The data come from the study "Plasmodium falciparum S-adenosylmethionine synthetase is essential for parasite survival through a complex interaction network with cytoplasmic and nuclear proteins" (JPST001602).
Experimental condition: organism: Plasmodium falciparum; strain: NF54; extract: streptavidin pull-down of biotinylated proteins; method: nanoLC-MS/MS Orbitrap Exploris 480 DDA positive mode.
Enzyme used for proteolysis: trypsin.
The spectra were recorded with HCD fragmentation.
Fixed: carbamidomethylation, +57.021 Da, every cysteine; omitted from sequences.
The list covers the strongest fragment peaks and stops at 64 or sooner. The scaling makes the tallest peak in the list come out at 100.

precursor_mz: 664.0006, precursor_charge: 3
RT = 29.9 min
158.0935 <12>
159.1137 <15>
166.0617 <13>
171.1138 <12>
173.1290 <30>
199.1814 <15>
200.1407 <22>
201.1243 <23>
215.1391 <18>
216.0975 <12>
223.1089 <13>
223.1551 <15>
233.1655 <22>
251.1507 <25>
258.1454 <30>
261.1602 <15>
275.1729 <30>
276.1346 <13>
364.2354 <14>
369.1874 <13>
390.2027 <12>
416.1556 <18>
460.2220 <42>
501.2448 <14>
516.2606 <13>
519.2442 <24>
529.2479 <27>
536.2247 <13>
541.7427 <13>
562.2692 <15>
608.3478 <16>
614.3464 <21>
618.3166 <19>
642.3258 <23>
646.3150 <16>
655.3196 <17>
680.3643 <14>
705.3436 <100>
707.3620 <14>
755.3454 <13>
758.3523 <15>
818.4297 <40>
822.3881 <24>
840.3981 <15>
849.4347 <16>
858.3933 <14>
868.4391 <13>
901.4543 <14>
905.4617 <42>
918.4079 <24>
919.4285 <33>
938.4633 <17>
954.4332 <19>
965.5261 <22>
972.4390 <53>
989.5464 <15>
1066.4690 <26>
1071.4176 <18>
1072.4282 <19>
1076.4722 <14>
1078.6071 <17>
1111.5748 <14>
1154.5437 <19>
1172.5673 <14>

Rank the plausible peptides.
{"YDHLIDTNLSISVEDQK": "99%"}

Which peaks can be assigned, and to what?
258.1454  y_2-17
275.1729  y_2
364.2354  int(HLI)
390.2027  y_3
416.1556  b_3
501.2448  a_4
519.2442  y_4
529.2479  b_4
618.3166  y_5
642.3258  b_5
705.3436  y_6
818.4297  y_7
840.3981  b_7-18
858.3933  b_7
905.4617  y_8
954.4332  b_8-18
972.4390  b_8
1154.5437  b_10-18
1172.5673  b_10